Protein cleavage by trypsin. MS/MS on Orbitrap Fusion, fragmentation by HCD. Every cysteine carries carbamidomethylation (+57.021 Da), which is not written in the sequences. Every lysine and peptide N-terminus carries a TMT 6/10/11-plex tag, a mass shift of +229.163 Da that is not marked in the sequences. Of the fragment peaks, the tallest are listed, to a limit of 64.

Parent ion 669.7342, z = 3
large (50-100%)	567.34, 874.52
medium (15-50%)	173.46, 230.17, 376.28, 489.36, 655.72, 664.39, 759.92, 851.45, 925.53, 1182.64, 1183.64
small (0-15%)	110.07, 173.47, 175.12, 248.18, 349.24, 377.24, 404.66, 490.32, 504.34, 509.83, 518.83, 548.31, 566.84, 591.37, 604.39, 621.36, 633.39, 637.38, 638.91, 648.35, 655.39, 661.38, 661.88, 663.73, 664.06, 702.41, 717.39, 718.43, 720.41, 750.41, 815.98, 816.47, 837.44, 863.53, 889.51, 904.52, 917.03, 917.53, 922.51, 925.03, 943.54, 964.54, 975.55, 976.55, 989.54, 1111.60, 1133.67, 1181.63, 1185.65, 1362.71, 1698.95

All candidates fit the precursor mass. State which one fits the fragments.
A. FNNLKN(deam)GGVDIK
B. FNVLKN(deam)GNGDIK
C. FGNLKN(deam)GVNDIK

The answer is C, FGNLKN(deam)GVNDIK. How many b and y ions does each candidate match? 8 for A, 8 for B and 15 for C.

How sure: almost certain
Fragment ions: 376.28 (y1), 489.36 (y2), 604.39 (y3), 718.43 (y4), 874.52 (y6), 989.54 (y7), 815.98 (y11^2), 377.24 (b1), 548.31 (b3), 661.38 (b4), 509.83 (b5^2), 1133.67 (b6), 567.34 (b6^2), 702.41 (b9^2), 759.92 (b10^2), 349.24 (a1), 633.39 (a4), 663.73 (p-H2O^3), 664.06 (p-NH3^3), 230.17 (whole tag)